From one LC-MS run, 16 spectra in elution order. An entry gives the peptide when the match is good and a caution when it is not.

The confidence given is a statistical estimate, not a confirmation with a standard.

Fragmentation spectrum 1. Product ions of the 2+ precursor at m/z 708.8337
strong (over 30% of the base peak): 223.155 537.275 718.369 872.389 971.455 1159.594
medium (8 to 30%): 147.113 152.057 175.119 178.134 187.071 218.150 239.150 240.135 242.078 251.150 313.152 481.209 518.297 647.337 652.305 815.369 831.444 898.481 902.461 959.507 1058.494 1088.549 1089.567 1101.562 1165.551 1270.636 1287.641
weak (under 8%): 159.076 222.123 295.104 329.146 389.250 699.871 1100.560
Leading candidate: EEQQAIDEAIDR, strong, 90%
Formula: C57H93N17O25
Protein: Peptidyl-tRNA hydrolase (pth, Q1LRQ3)
Order taken from the database: E2-Q4, A5-D11
Fragment assignments: 175.12 (y1) | 1287.64 (y11) | 902.46 (y8)

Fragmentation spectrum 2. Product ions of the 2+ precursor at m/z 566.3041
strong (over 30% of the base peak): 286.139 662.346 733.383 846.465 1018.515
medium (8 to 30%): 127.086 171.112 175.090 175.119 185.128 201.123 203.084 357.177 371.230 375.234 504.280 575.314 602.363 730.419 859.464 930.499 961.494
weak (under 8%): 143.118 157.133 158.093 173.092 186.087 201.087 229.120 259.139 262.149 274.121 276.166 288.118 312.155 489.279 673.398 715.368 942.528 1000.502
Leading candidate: IGDLASAEVTR, very strong, 99%
Formula: C47H82N14O18
Protein: Trigger factor (tig, Q1LM61)
Order taken from the database: none
Fragment assignments: 733.38 (y7) | 662.35 (y6) | 286.14 (b3) | 1018.52 (y10) | 846.47 (y8) | 961.49 (y9) | 175.12 (y1) | 575.31 (y5) | 171.11 (b2) | 201.12 (internal VT) | 357.18 (internal GDLA) | 375.23 (y3) | 185.13 (internal LA) | 504.28 (y4) | 201.09 (internal AE) | 229.12 (internal DL) | 157.13 (internal LA-CO) | 143.12 (a2) | 288.12 (internal SAE) | 259.14 (y2-NH3) | 158.09 (y1-NH3) | 276.17 (y2) | 1000.50 (y10-H2O) | 715.37 (y7-H2O) | 173.09 (internal AE-CO)
Looks chimeric with: AMAEGALLNSR, charge 2, m/z 566.79; its peaks: 203.08 (b2) | 262.15 (y2) | 274.12 (b3) | 489.28 (y4) | 602.36 (y5) | 673.40 (y6) | 730.42 (y7) | 859.46 (y8) | 930.50 (y9)

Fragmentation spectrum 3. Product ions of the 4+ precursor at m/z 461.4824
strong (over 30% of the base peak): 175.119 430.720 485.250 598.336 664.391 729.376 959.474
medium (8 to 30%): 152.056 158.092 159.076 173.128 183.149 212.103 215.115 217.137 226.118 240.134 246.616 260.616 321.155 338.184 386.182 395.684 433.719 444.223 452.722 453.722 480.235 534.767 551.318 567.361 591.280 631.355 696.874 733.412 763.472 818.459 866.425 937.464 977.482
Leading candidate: EDHRAPTVAHMIFYR, very strong, 99%
Formula: C82H123N25O22S
Protein: Peptidase M16-like protein (Zn-dependent peptidase) (Rmet_0282, Q1LRQ8)
Order taken from the database: E1-V8
Fragment assignments: 175.12 (y1) | 485.25 (y3) | 598.34 (y4) | 729.38 (y5) | 959.47 (b9-H2O) | 977.48 (b9) | 158.09 (y1-NH3) | 260.62 (b4-H2O++) | 453.72 (b8++) | 433.72 (y6++) | 866.43 (y6) | 338.18 (y2) | 321.16 (y2-NH3) | 937.46 (y7) | 395.68 (b7-NH3++) | 480.24 (b9-H2O++)

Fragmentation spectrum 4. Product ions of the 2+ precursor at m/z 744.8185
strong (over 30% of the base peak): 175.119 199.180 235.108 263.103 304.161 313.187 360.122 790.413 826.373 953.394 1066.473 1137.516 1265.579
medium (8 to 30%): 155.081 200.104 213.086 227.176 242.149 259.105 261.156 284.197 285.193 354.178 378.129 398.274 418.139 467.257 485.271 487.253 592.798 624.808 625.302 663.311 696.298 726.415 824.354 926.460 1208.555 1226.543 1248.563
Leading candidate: DFDDAVYC[Carbamidomethyl]EQVK, strong, 90%
Formula: C64H93N15O24S
Protein: Ribonuclease R (rnr, Q1LLK5)
Order taken from the database: D1-F2, D4-V6, C8-K12
Fragment assignments: 235.11 (a2) | 360.12 (b3-H2O) | 826.37 (y6) | 263.10 (b2) | 378.13 (b3) | 418.14 (internal C[Carbamidomethyl]EQ) | 663.31 (y5) | 485.27 (y4-H2O) | 1226.54 (y10)

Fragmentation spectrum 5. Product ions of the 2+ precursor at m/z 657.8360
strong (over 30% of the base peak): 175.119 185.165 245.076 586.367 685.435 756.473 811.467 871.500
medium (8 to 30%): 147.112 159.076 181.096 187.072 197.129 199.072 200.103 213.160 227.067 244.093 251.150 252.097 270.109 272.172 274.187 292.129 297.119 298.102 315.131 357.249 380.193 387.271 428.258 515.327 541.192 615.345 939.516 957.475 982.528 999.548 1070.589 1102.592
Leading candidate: EDAQDAVAQIVR, very strong, 99%
Formula: C54H91N17O21
Protein: Aldo/keto reductase, oxydireductase (Rmet_4782, Q1LDY2)
Order taken from the database: E1-D2
Fragment assignments: 586.37 (y5) | 871.50 (y8) | 756.47 (y7) | 685.44 (y6) | 175.12 (y1) | 185.17 (internal IV-CO) | 245.08 (b2) | 213.16 (internal IV) | 298.10 (b3-H2O) | 200.10 (internal AQ) | 315.13 (internal DAQ) | 515.33 (y4) | 999.55 (y9) | 227.07 (b2-H2O) | 541.19 (b5-H2O) | 982.53 (y9-NH3) | 274.19 (y2) | 1070.59 (y10) | 187.07 (internal DA) | 244.09 (internal QD) | 387.27 (y3) | 159.08 (internal DA-CO)

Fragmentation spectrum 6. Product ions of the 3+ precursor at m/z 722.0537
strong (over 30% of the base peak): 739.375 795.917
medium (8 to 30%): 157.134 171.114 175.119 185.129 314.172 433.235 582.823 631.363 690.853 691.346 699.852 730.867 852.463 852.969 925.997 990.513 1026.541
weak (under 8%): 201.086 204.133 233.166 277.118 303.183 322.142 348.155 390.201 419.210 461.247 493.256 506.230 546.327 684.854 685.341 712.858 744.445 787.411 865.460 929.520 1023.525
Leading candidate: LAEFILPGGSRPAAQAHIC[Carbamidomethyl]R, strong, 90%
Formula: C95H154N30O26S
Protein: Cobalamin adenosyltransferase (cobO, Q1LJ80)
Order taken from the database: L1-A2, G8-R11, P12-C19
Fragment assignments: 739.38 (y14++) | 795.92 (y15++) | 175.12 (y1) | 852.97 (y16++ isotope) | 185.13 (b2) | 314.17 (b3) | 926.00 (y17++) | 157.13 (a2) | 852.46 (y16++) | 730.87 (y14-NH3++) | 990.51 (y18++) | 690.85 (y13++) | 461.25 (b4) | 277.12 (internal EF) | 787.41 (y15-NH3++) | 390.20 (internal EFI) | 201.09 (internal AE) | 348.16 (internal AEF) | 1023.53 (y9)

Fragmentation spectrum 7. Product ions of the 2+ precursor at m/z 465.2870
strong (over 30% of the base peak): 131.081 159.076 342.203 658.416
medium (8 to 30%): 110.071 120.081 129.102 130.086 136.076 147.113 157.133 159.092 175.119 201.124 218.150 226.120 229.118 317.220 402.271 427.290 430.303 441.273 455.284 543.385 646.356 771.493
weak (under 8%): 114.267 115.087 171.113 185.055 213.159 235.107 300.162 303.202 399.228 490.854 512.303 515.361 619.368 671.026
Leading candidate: SAIDLIVAK, very strong, 99%
Formula: C42H76N10O13
Protein: Transcriptional regulator, TetR/AcrR family (Rmet_4265, Q1LFE5)
Order taken from the database: S1-A2
Fragment assignments: 131.08 (a2) | 342.20 (internal IDL) | 658.42 (y6) | 159.08 (b2) | 229.12 (internal ID) | 317.22 (y3) | 218.15 (y2) | 771.49 (y7) | 201.12 (y2-NH3) | 129.10 (y1-H2O) | 147.11 (y1) | 543.39 (y5) | 441.27 (internal DLIV) | 130.09 (y1-NH3) | 430.30 (y4) | 455.28 (internal IDLI) | 213.16 (internal IV) | 171.11 (internal VA)

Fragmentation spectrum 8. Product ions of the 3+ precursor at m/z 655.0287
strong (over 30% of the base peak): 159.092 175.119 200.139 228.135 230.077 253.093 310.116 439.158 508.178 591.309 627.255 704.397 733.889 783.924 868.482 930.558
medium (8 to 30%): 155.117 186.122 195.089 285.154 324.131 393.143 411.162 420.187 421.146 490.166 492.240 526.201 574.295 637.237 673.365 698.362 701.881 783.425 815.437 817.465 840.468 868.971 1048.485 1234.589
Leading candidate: NLGLVAGVELESRPGAPGAR, strong, 90%
Formula: C84H143N27O27
Protein: Beta-alanine-pyruvate aminotransferase (aptA, Q1LRY5)
Order taken from the database: N1-L2, A6-E11, S12-A19
Fragment assignments: 228.14 (b2) | 175.12 (y1) | 868.48 (y9) | 200.14 (a2) | 733.89 (y15++) | 285.15 (b3) | 783.43 (y16++)

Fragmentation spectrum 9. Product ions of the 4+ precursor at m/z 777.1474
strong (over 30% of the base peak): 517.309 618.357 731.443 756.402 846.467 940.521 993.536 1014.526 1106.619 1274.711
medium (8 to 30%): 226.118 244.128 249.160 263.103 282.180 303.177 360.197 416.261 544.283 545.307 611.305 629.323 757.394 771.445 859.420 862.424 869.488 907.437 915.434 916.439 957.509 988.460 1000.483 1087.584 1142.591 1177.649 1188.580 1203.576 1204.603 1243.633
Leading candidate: DKQGTVTEESKPSTQQSPALFDLTTLQR, very strong, 99%
Formula: C132H217N37O49
Protein: DNA topoisomerase (topB, Q1LHD5)
Order taken from the database: D1-K2, Q3-V6, T7-E8, S10-K11, P12-S17, Q27-R28
Fragment assignments: 846.47 (y7) | 618.36 (y5) | 993.54 (y8) | 731.44 (y6) | 517.31 (y4) | 1274.71 (y11) | 1106.62 (y9) | 629.32 (b6) | 1000.48 (b19++) | 303.18 (y2) | 416.26 (y3) | 916.44 (b17++) | 907.44 (b17-H2O++) | 545.31 (y9-NH3++) | 1203.58 (b11) | 226.12 (b2-H2O) | 1177.65 (y10) | 244.13 (b2) | 988.46 (b9) | 282.18 (internal PAL) | 263.10 (internal FD) | 859.42 (b8)
Looks chimeric with: RAELASAGIAFTGAGGEAQLVANR, charge 3, m/z 777.41; its peaks: 360.20 (y3) | 756.40 (b8) | 771.45 (y7) | 869.49 (b9) | 940.52 (b10) | 957.51 (y9) | 1014.53 (y10) | 1087.58 (b11) | 1142.59 (y12) | 1243.63 (y13)

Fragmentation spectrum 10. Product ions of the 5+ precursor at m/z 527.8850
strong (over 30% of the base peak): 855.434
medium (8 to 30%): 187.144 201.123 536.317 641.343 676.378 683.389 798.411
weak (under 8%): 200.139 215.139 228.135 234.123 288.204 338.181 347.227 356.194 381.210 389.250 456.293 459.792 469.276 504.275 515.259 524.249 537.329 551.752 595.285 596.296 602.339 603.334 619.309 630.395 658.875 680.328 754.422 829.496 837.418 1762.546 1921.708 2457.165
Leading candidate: INQLLVVDDDGHLAGALHIHDLTR, strong, 90%
Formula: C115H187N35O36
Protein: D-arabinose 5-phosphate isomerase (kdsD2, Q1LRN3)
Order taken from the database: I1-N2, L5-V7, D8-H12, A14-H18, L22-R24
Fragment assignments: 641.34 (y5) | 389.25 (y3) | 504.28 (y4) | 200.14 (a2) | 619.31 (y17+++) | 356.19 (b3) | 469.28 (b4) | 338.18 (b3-H2O) | 602.34 (y11++) | 658.88 (y12++) | 228.14 (b2) | 754.42 (y6)

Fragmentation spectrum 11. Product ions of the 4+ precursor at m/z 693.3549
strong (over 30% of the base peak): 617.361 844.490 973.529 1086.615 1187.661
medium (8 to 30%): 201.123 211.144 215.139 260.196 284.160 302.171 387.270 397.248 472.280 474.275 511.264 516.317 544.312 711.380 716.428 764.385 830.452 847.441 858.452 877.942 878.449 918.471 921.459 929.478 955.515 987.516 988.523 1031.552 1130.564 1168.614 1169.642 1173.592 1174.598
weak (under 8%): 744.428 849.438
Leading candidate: ARPGEISFASGGIGNSTHLAMELVAER, very strong, 99%
Formula: C118H192N36O39S
Protein: Extra-cytoplasmic solute receptor protein (bug, Q1LD59)
Order taken from the database: A1-E5, I6-S7, G14-T17, M21-L23, V24-R27
Fragment assignments: 918.47 (y8) | 711.38 (b7) | 764.39 (y14++) | 1031.55 (y9) | 858.45 (b8) | 878.45 (y17++ isotope) | 921.46 (y18++) | 847.44 (y7) | 511.26 (b5) | 877.94 (y17++) | 474.28 (y4) | 929.48 (b9) | 1168.61 (y10) | 1130.56 (b12) | 830.45 (a8) | 849.44 (y16++)

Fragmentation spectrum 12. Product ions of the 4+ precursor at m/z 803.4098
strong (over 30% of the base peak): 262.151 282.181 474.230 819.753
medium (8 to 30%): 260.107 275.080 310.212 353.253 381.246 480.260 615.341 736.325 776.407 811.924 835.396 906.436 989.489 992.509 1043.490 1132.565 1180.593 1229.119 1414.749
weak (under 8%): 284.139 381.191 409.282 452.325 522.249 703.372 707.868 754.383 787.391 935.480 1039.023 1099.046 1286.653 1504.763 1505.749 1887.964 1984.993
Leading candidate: APLVVC[Carbamidomethyl]NPPWVPARPSSPIEHAVFDPDSR, strong, 90%
Formula: C145H220N40O41S
Protein: Methylase of polypeptide chain release factors (hemK1, Q1LJI4)
Order taken from the database: A1-L3, V5-N7, P9-W10, P12-E20, F24-D25, P26-D27, S28-R29
Fragment assignments: 262.15 (y2) | 474.23 (y4) | 282.18 (b3) | 819.75 (y22+++) | 989.49 (y18++) | 1180.59 (y21++) | 906.44 (y8) | 381.25 (b4) | 1229.12 (y22++) | 310.21 (internal PLV) | 835.40 (y7) | 353.25 (a4) | 736.33 (y6) | 275.08 (internal C[Carbamidomethyl]N) | 1043.49 (y9) | 480.26 (internal PPWV) | 260.11 (internal VC[Carbamidomethyl]) | 284.14 (internal PW) | 787.39 (y21+++) | 522.25 (y9++) | 381.19 (internal PPW) | 1039.02 (y19++) | 409.28 (internal PLVV)

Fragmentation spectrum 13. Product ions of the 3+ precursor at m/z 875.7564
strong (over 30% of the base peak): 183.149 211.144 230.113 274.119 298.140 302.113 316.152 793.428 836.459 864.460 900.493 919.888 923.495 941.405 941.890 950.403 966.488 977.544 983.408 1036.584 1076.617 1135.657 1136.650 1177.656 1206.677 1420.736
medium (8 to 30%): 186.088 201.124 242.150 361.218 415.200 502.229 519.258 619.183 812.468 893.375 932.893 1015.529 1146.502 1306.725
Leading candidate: AAGAM[Oxidation]HDNAQYC[Carbamidomethyl]LAVLSSFLQSVR, strong, 90%
Formula: C112H177N33O36S2
Protein: histidine kinase (phcR, Q1LJ53)
Order taken from the database: A1-Q10, Y11-L13, S18-Q21, S22-R24
Fragment assignments: 923.50 (y8) | 1036.58 (y9) | 1135.66 (y10) | 983.41 (b10) | 1206.68 (y11) | 836.46 (y7) | 361.22 (y3)

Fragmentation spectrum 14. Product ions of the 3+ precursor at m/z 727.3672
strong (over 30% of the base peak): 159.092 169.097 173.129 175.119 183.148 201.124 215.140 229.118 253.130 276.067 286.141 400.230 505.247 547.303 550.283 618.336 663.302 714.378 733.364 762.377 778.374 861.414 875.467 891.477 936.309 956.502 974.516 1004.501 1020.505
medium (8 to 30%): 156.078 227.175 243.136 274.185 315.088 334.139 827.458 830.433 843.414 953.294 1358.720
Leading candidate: VADFIETTDTLLQDAFPGAR, strong, 90%
Formula: C97H150N24O33
Protein: Glycolate oxidase subunit GlcD (glcD2, Q1LPB2)
Order taken from the database: V1-D3, F4-L11, P17-A19
Fragment assignments: 175.12 (y1) | 400.23 (y4) | 861.41 (y8) | 733.36 (y7) | 618.34 (y6) | 956.50 (y9-H2O) | 286.14 (b3) | 974.52 (y9) | 547.30 (y5) | 843.41 (y8-H2O) | 334.14 (internal ADF)

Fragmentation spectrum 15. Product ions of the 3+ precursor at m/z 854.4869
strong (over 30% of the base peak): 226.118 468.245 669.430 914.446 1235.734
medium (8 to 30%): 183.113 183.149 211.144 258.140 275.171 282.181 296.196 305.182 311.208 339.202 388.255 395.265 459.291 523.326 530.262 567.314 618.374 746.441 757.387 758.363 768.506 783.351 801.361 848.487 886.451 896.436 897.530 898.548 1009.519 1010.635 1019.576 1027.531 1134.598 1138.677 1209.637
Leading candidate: LGVEGEDTLLVTVPGALEVPLALQK, very strong, 99%
Formula: C116H197N27O37
Protein: 6,7-dimethyl-8-ribityllumazine synthase (ribH, Q1LJV9)
Order taken from the database: L1-T8, V11-V13, G15-A16, P20-L21, Q24-K25
Fragment assignments: 669.43 (y6) | 1235.73 (y12) | 226.12 (internal PGA) | 914.45 (b9) | 468.25 (internal PGALE) | 567.31 (internal PGALEV) | 1027.53 (b10) | 768.51 (y7) | 618.37 (y12++) | 896.44 (b9-H2O) | 801.36 (b8) | 282.18 (internal PLA) | 897.53 (y8) | 339.20 (internal PGAL) | 211.14 (internal PL) | 1209.64 (b12-H2O) | 183.15 (internal PL-CO) | 1010.64 (y9) | 783.35 (b8-H2O) | 1138.68 (y11) | 459.29 (y4) | 275.17 (y2) | 388.26 (y3) | 523.33 (internal PLALQ) | 848.49 (p-H2O+++) | 395.27 (internal PLAL) | 1009.52 (b10-H2O) | 886.45 (a9)
Looks chimeric with: TGEWVLAIGSPFGLDSSVTAGIVSAK, charge 3, m/z 854.79; its peaks: 305.18 (y3) | 746.44 (y8) | 757.39 (b7) | 1019.58 (y11) | 1134.60 (y12)

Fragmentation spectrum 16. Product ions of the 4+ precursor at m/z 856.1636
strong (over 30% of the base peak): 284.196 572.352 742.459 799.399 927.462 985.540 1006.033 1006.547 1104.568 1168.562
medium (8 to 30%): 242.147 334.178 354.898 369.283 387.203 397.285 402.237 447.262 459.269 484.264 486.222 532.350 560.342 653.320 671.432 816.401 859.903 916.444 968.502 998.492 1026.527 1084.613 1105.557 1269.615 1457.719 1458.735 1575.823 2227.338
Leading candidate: QEDLIQSVADSLQYISYYHPM[Oxidation]DYITSLGR, weak, 60%
Fragment assignments: 1104.57 (y10-CH4SO) | 916.44 (y15++) | 859.90 (y14++) | 653.32 (y11++) | 486.22 (b4)

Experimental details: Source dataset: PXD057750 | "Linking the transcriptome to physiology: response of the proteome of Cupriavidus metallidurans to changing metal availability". The sample material stems from Cupriavidus metallidurans CH34. Enzymatic digestion was performed using trypsin. Fragmentation was carried out by HCD, with Orbitrap Exploris 480 as the instrument.